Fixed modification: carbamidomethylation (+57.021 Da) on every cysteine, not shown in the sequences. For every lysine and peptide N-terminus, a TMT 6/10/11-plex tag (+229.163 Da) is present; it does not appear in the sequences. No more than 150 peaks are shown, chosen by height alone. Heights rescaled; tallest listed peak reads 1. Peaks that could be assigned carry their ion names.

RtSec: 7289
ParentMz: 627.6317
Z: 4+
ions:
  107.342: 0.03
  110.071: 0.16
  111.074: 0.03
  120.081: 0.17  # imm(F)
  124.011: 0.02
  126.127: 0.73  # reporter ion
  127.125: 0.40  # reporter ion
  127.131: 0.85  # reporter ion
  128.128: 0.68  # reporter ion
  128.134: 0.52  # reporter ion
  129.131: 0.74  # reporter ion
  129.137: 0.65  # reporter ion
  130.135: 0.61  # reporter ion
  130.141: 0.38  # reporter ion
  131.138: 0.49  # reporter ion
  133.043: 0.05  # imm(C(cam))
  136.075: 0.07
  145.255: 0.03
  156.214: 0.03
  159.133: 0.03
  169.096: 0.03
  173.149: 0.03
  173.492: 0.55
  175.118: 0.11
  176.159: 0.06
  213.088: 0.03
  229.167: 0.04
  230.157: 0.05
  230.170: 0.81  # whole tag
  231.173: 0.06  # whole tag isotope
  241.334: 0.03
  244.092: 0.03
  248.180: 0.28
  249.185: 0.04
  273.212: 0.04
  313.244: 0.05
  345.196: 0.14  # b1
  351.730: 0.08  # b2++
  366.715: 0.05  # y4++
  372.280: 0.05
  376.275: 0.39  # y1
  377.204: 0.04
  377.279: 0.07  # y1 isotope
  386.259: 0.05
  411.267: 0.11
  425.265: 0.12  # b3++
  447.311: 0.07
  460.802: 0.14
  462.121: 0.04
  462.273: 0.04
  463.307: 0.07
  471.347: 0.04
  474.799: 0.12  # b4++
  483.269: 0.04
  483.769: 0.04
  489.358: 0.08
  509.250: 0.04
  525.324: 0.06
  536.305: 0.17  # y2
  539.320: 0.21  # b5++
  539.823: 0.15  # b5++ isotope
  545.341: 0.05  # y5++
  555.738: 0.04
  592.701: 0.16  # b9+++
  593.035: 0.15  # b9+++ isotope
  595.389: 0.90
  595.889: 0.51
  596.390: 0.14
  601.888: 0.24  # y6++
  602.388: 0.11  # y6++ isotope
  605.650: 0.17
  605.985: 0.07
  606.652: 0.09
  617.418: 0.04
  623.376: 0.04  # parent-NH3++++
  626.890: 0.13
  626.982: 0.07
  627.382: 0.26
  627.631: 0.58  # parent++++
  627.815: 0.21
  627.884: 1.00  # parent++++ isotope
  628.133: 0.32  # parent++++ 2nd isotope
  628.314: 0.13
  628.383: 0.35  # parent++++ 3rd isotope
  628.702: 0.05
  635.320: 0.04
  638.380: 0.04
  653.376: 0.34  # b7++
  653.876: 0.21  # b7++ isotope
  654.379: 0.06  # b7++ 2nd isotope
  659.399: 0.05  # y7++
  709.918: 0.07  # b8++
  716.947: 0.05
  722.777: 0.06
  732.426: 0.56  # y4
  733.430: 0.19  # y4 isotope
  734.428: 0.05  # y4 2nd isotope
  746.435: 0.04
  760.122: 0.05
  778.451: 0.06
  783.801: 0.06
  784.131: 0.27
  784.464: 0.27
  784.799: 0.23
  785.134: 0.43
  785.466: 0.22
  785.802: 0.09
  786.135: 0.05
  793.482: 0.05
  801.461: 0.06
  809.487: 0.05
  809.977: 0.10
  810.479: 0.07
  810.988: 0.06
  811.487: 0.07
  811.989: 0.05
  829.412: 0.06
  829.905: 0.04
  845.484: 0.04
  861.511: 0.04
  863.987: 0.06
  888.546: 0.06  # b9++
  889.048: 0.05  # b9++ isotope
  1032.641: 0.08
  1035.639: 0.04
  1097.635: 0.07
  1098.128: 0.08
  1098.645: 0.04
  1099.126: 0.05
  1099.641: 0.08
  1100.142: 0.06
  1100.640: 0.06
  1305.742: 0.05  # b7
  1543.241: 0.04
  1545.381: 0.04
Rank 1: DKFVEIDLKPVCK
Confidence: 99%
Modified residues: only the fixed ones
Molecular formula: C104[13C]16H199N21[15N]4O29S
Matched intensity: 60%
Backbone bonds with an ion: 11 of 12
Protein's organism: Sus scrofa
Observed mass: 2506.498 Da
Order not shown by the fragments: P10-V11

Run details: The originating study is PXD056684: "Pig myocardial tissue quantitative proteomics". The origin of the sample is Sus scrofa domesticus. The study asks how low cumulative doses of doxorubicin affect the myocardium of pigs with pre-existing left ventricular pressure overload from aortic banding. Sixteen pigs were split into control, doxorubicin, banding and banding plus doxorubicin groups, and the heart tissue was analysed by TMT10plex quantitative proteomics, with groups mixed within each multiplex run. Enzymatic digestion was performed using trypsin. How were the spectra acquired? On Orbitrap Fusion, using HCD.